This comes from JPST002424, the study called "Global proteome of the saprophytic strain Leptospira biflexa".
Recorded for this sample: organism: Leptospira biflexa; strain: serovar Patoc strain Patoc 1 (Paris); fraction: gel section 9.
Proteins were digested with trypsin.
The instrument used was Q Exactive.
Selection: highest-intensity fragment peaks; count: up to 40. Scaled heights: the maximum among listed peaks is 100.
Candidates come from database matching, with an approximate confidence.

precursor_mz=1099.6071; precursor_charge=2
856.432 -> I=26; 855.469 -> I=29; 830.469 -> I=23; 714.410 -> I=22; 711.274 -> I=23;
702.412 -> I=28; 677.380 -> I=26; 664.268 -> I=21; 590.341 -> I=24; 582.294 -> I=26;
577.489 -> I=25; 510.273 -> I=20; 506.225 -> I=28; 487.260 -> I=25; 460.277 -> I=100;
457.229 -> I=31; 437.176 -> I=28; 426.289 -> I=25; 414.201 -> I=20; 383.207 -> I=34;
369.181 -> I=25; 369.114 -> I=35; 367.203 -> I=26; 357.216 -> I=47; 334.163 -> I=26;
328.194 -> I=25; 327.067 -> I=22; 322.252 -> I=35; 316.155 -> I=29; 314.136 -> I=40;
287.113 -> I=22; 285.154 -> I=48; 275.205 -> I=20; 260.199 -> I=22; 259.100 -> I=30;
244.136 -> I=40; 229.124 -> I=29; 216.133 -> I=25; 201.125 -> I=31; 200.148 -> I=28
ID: LSVGLENLDDILVDLEEALK - 90%
Modifications: none
Share of listed intensity explained: 28%
Precursor neutral mass: 2197.200 Da
Order taken from the database: L1-S2, V3-G4, L5-D14, L15-E16, E17-A18, L19-K20
Ions assigned:
mz,ion
260.199,y2
460.277,y4
702.412,y6
201.125,b2
357.216,b4
856.432,y15-17^2
328.194,internal-LVD
414.201,internal-GLEN
457.229,internal-LDDI